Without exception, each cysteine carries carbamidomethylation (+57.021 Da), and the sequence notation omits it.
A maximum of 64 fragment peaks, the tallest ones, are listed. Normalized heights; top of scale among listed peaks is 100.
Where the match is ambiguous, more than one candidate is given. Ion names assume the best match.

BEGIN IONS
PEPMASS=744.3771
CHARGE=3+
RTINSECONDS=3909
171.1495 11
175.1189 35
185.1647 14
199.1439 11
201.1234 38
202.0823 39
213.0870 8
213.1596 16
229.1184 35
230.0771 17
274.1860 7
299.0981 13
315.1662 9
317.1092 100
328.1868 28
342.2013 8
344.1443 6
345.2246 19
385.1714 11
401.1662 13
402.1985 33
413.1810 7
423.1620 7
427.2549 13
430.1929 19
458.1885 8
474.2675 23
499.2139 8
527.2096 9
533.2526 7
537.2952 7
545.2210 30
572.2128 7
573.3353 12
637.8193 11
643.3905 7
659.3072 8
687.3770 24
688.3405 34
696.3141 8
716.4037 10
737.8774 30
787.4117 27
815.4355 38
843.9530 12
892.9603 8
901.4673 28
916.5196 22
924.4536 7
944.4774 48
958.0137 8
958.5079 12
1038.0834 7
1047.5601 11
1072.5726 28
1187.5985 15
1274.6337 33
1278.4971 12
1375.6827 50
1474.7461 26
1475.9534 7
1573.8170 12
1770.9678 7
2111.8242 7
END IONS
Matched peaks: y1 +R = 175.12, y2 +V = 274.19, y3 +A = 345.22, y4 +E = 474.27, y5 +V = 573.34, y6 +N = 687.38, y7 +Q = 815.44, y8 +E = 944.48, y9 +K = 1072.57, y10 +D = 1187.60, y11 +S = 1274.63, y11++ = 637.82, y12 +T = 1375.68, y12++ = 688.34, y13 +V = 1474.75, y13++ = 737.88, y14 +V = 1573.82, y14++ = 787.41, y15++ +I = 843.95, y16++ +D = 901.47, y17++ +I = 958.01, b3 +SGG = 202.08, b4 +D = 317.11, b5 +I = 430.19, b6 +D = 545.22, y16-NH3++ = 892.96, b4-H2O = 299.10, b6-H2O = 527.21, a5 = 402.20, int(VV-CO) = 171.15, int(IV-CO) = 185.16, int(VV) = 199.14, int(VT) = 201.12, int(IV) = 213.16, int(DI) = 229.12, int(GGD) = 230.08, int(DIV) = 328.19, int(IDI) = 342.20, int(DID) = 344.14, int(GDID) = 401.17, int(DIVV) = 427.25, y17++ M+1 = 958.51
Top hit: SGGDIDIVVTSDKEQNVEAVR, 0.99
Modifications: none | Elemental formula: C92H155N27O37 | Theoretical neutral mass: 2230.1077 Da | Cleavages seen: 18 of 20 | Protein match: Non-canonical purine NTP phosphatase/PRRC1 domain-containing protein (prrc1, A0A8P4GJ82) | Species: Dicentrarchus labrax | Residues the ladder does not order: S1-G3

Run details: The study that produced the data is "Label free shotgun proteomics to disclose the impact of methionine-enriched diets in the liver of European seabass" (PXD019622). Species sampled: Dicentrarchus labrax. Digestion of the proteins employed trypsin. Data acquired on Q Exactive.